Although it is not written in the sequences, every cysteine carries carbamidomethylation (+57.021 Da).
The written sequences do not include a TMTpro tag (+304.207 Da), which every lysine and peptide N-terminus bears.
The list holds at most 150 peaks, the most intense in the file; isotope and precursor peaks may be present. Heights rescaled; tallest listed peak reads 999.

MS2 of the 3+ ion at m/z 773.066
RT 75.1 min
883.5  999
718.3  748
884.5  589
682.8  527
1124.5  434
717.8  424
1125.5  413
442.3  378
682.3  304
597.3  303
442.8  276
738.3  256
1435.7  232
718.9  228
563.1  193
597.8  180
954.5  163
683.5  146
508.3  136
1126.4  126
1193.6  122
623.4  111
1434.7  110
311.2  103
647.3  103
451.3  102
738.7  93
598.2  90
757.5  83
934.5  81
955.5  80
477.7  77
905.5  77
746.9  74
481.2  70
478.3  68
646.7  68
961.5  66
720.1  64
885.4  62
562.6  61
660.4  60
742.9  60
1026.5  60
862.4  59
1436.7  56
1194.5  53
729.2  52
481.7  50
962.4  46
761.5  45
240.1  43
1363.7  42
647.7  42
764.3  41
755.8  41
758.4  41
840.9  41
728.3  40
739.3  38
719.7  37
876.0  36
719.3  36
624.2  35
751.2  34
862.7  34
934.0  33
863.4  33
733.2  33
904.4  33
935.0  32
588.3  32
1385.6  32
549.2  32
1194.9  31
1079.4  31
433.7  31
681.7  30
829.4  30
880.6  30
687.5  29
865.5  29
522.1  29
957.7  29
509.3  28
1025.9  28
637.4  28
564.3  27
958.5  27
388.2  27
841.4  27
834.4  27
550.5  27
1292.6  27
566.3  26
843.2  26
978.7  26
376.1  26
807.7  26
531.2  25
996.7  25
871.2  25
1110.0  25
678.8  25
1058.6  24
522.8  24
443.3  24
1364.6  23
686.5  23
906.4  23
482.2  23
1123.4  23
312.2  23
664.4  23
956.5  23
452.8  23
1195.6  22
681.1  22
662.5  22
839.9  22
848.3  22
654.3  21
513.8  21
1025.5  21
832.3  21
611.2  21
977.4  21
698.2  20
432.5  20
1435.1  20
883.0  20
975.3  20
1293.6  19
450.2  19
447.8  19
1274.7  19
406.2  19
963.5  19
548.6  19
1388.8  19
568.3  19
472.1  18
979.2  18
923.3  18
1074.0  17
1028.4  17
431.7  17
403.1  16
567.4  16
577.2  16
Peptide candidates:
#1 AM[Oxidation]YAFGYPAAAPYDGK - 99%
Modifications: oxidation on M2 | Chemical formula: C96[13C]14H159N19[15N]4O29S | Theoretical neutral mass: 2316.1746 Da | Intensity explained: 43% | Cleavages seen: 9 of 15 | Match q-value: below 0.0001 | Protein: Peptidase (KY5_7578c, A0A291QM55) | Residues: 225-240 | Observed mass: 2316.176 Da | Order not fixed by the main ion series: A1-F5, P8-A9, P12-Y13
What each peak is: 883.5 y5, 718.3 b11++, 884.5 y5 isotope, 1124.5 b7, 442.3 y5++, 682.3 b10++, 597.3 y9++, 954.5 y6, 508.3 y2, 1193.6 y9, 623.4 y3, 1434.7 b11, 647.3 b9++, 451.3 y1, 757.5 b12-H2O++ or b4, 955.5 y6 isotope, 961.5 b6, 1194.5 y9 isotope, 1363.7 b10, 624.2 y3 isotope, 904.4 b5, 509.3 y2 isotope, 1292.6 b9, 678.8 y10++, 1364.6 b10 isotope, 1025.5 y7, 1293.6 b9 isotope

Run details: The sample material stems from Streptomyces formicae. Conditions of this sample: material: whole-cell biomass; medium: SFM agar; time: 5 days growth. Enzyme used for proteolysis: trypsin. Spectra were recorded on Orbitrap Eclipse using CID fragmentation. Low-resolution MS/MS; allow 0.5 m/z on fragment masses.